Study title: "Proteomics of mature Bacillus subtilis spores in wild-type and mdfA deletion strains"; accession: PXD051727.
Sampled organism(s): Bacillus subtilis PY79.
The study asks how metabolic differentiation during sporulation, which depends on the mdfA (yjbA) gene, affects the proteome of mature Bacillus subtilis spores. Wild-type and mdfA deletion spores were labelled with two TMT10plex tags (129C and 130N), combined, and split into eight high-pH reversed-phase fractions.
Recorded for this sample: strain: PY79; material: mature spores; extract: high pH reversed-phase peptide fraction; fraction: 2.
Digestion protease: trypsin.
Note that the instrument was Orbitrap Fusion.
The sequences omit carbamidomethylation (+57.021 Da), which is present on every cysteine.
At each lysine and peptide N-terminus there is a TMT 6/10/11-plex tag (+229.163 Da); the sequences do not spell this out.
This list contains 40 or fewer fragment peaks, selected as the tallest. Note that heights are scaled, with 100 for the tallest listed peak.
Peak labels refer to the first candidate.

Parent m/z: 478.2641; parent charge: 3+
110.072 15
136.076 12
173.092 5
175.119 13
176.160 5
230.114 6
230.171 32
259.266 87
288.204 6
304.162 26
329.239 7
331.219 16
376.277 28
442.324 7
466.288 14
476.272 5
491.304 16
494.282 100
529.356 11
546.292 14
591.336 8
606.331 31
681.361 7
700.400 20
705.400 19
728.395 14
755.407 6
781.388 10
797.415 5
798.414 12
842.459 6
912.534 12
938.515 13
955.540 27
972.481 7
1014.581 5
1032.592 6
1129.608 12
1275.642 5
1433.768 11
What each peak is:
376.277,y1 +K
491.304,y2 +D
606.331,y3 +D
705.400,y4 +V
842.459,y5 +H
331.219,b1 +T
494.282,b2 +Y
591.336,b3 +P
728.395,b4 +H
476.272,b2-H2O
466.288,a2
700.400,a4
110.072,imm. H
136.076,imm. Y
230.171,whole tag
Possible identities:
  TYPHVDDK (99%)
Monoisotopic mass: 1431.7764 Da
Cleavages seen: 7 of 7
Protein: Uncharacterized protein YyaL (yyaL, P37512)
Protein's organism: Bacillus subtilis
Neutral mass: 1431.770 Da